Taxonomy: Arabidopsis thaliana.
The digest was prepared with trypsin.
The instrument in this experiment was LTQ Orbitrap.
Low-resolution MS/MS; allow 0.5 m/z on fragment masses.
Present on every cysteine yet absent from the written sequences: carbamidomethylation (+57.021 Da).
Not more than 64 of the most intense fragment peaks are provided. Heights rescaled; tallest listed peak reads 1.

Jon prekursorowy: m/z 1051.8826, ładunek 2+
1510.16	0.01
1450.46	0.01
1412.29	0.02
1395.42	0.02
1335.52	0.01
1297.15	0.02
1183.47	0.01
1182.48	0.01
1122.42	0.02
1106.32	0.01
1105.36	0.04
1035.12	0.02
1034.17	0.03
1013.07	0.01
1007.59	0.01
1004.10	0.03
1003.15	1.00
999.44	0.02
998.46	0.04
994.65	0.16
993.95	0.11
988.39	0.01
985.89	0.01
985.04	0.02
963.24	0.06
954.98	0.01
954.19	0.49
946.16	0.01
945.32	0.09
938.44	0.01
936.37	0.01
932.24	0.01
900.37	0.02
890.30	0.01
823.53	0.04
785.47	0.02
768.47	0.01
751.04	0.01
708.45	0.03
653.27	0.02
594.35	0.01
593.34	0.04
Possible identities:
1. KKNS[Phospho]DDDDS[Phospho]DDDFLASR (99%)
Molecular formula: C77H121N23O42P2
Calculated mass: 2101.7515 Da
Matched intensity: 50%
Order taken from the database: K1-D8, S9-D10, F13-R17
Fragment matches:
| m/z | ion |
|---|---|
| 593.34 | y_5 |
| 594.35 | y_5 iso1 |
| 708.45 | y_6 |
| 785.47 | b_7-H3PO4 |
| 823.53 | y_7 |
| 900.37 | b_8-H3PO4 |
| 998.46 | b_8 |
| 999.44 | b_8 iso1 |
| 1003.15 | precursor-H3PO4++ |
| 1105.36 | y_9 |
| 1106.32 | y_9 iso1 |
| 1122.42 | y_10-H3PO4 |
| 1182.48 | b_10-H3PO4 |